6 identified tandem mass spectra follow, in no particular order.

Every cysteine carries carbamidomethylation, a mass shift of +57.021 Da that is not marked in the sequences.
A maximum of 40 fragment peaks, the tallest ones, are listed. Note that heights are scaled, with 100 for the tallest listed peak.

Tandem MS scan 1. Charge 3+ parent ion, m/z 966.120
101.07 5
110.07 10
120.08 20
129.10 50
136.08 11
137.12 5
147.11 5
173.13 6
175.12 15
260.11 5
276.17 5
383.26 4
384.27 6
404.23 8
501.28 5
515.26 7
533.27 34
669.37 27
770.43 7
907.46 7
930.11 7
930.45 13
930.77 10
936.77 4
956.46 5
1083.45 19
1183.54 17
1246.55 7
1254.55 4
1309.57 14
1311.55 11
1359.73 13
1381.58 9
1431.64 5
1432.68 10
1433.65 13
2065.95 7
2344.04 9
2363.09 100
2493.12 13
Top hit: AGFKEPAEAAEAEEMEQGLHTPAPGATR with an M+1 precursor
Chance of being right: 0.85
From protein: Nucleolar protein 6 (NOL6, A0A8V0YAM7)
Position in protein: 2-29
Matched peaks: 101.07 = a(2); 110.07 = immonium H; 120.08 = immonium F; 175.12 = y(1); 276.17 = y(2); 404.23 = b(4); 501.28 = y(5); 515.26 = b(5)-H2O; 533.27 = b(5); 669.37 = y(7); 770.43 = y(8); 907.46 = y(9); 2065.95 = y(20); 2363.09 = y(23)

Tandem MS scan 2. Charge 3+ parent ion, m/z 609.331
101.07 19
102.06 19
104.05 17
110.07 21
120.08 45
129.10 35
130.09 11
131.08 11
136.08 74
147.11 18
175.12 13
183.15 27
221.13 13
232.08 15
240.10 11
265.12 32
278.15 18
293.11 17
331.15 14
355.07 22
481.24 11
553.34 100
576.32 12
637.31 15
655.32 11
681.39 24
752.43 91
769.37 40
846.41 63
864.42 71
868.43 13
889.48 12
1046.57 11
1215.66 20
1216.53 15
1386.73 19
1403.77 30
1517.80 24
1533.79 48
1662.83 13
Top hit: EQLEHLNPIAQPLASR[+10.0083]
Chance of being right: 0.90
From protein: H/ACA ribonucleoprotein complex subunit 2 (NHP2, A0A8V0YDL2)
Position in protein: 21-36
Matched peaks: 101.07 = immonium Q; 102.06 = a(1); 110.07 = immonium H; 240.10 = b(2)-H2O; 481.24 = b(8)++; 553.34 = y(5); 681.39 = y(6); 752.43 = y(7); 846.41 = b(7)-H2O; 864.42 = b(7)

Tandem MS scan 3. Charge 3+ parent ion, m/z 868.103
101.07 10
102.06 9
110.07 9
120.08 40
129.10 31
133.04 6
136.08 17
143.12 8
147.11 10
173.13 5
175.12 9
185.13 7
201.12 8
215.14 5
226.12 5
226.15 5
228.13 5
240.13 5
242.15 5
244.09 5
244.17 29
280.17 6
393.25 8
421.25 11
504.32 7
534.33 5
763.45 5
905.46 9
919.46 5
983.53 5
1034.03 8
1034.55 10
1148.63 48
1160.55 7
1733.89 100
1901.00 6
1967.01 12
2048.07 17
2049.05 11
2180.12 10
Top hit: SSSCLTSQADGFLVPHLDESILPK with an M+1 precursor
Chance of being right: 0.90
From protein: MAX gene-associated protein (MGA, A0A8V0ZDP0)
Position in protein: 933-956
Matched peaks: 101.07 = immonium Q; 102.06 = immonium E; 110.07 = immonium H; 120.08 = immonium F; 129.10 = y(1)-H2O; 133.04 = immonium C(cam); 147.11 = y(1); 173.13 = internal-SI-CO; 201.12 = internal-SI; 215.14 = internal-LT; 226.15 = y(2)-H2O; 244.09 = b(3)-H2O; 244.17 = y(2); 983.53 = y(18)++; 1034.03 = y(19)++; 1034.55 = y(9)-NH3; 1148.63 = y(10); 1733.89 = y(16)-NH3; 2049.05 = y(19)-H2O; 2180.12 = y(20)

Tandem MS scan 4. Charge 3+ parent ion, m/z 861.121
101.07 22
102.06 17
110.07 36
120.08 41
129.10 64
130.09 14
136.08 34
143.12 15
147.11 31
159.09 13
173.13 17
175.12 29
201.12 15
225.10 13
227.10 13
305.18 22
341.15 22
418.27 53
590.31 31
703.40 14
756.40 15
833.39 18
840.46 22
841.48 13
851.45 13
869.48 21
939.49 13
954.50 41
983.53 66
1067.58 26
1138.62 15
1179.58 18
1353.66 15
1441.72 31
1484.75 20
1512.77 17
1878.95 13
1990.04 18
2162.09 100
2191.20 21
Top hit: LRAQTEGINISEEALNHLGDIGTK with an M+2 precursor
Chance of being right: 0.99
From protein: RuvB-like helicase (RUVBL1, A0A8V1AE58)
Position in protein: 377-400
Matched peaks: 101.07 = immonium Q; 102.06 = immonium E; 110.07 = immonium H; 129.10 = y(1)-H2O; 130.09 = y(1)-NH3; 147.11 = y(1); 201.12 = y(4)-NH3++; 305.18 = y(3); 418.27 = y(4); 590.31 = y(6); 703.40 = y(7); 756.40 = b(7); 840.46 = y(8); 869.48 = b(8); 954.50 = y(9); 983.53 = b(9); 1067.58 = y(10); 1138.62 = y(11); 1441.72 = b(13); 1512.77 = b(14); 1990.04 = b(18); 2162.09 = b(20)

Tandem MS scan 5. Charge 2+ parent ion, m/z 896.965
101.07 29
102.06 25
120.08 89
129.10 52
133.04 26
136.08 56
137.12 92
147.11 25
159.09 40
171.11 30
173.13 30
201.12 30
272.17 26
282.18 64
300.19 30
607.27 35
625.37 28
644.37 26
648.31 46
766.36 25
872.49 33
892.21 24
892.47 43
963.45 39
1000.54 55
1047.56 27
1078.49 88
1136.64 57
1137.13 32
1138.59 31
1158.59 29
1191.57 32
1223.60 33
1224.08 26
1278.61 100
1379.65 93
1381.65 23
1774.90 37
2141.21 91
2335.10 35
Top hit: VSILTSLDDSIGSMTPR with an M+1 precursor
Chance of being right: 0.99
From protein: Nuclear pore complex protein (NUP107, A0A8V0YN32)
Position in protein: 30-46
Matched peaks: 272.17 = y(2); 282.18 = b(3)-H2O; 300.19 = b(3); 648.31 = y(6); 963.45 = y(9); 1078.49 = y(10); 1191.57 = y(11); 1278.61 = y(12); 1379.65 = y(13)

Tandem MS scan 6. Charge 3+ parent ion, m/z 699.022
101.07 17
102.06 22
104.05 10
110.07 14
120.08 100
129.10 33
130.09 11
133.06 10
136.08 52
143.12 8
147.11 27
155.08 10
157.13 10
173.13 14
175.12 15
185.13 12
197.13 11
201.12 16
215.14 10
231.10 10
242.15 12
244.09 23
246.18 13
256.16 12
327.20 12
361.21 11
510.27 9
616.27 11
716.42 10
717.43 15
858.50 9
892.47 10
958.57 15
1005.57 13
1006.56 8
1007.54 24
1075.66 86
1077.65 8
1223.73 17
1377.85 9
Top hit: DQMQLQLTEYQELLDVK with an M+1 precursor
Chance of being right: 0.90
From protein: Lamin-B2 (LMNB2, P14732)
Position in protein: 344-360
Matched peaks: 101.07 = immonium Q; 102.06 = immonium E; 104.05 = immonium M; 129.10 = y(1)-H2O; 130.09 = y(1)-NH3; 136.08 = immonium Y; 147.11 = y(1); 244.09 = b(2); 246.18 = y(2); 361.21 = y(3); 616.27 = b(5); 716.42 = y(6); 717.43 = y(6) 13C; 1007.54 = y(8)

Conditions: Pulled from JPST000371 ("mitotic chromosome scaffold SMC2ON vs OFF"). The biological source of the sample is Gallus gallus. Enzyme: trypsin. The mass spectrometer used for acquisition was LTQ Orbitrap Velos.